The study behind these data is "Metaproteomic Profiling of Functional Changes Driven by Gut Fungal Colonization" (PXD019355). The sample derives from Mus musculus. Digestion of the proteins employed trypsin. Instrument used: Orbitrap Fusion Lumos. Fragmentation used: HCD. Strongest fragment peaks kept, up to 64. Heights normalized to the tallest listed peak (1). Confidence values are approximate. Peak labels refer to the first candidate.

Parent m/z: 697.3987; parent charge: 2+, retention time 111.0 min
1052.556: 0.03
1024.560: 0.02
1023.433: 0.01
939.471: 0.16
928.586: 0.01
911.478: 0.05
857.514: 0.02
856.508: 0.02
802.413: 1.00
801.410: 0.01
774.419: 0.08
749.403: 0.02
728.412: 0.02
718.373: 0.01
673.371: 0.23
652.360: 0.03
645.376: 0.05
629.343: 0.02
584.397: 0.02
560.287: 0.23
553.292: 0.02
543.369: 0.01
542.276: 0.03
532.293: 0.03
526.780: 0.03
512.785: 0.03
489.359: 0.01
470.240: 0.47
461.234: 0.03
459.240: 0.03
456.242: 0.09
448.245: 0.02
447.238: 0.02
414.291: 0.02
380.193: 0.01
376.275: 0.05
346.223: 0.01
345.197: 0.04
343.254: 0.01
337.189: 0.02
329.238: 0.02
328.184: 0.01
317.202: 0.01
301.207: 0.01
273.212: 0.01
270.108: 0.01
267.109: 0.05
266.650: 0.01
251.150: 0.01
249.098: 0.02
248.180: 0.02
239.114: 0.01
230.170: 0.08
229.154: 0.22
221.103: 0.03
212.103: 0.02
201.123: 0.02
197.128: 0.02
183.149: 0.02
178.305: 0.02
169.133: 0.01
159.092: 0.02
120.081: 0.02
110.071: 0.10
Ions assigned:
imm H: 110.071
y_2: 229.154
whole tag: 230.170
EH-CO internal: 239.114
EH-H2O internal: 249.098
HL internal: 251.150
EH internal: 267.109
a_1: 317.202
b_1: 345.197
IEH internal: 380.193
b_2: 459.240
b_6-H2O^2: 461.234
b_6^2: 470.240
b_7^2: 526.780
a_3: 532.293
b_3-H2O: 542.276
b_3: 560.287
a_4: 645.376
b_4: 673.371
a_5: 774.419
b_5: 802.413
a_6: 911.478
b_6: 939.471
a_7: 1024.560
b_7: 1052.556
ID: [TMT6plex]-DNTIEHLLPL (prob. 0.99)
Elemental formula: C60[13C]4H105N14[15N]O19; Error: +0.9 ppm; Intensity explained: 80%; Cleavages seen: 8 of 9; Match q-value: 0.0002; Source protein: Serine/threonine-protein phosphatase 2A 65 kDa regulatory subunit A alpha isoform (Ppp2r1a, Q76MZ3); Residues: 359-368; Neutral mass: 1392.783 Da; Peptide ends: one end was not made by the enzyme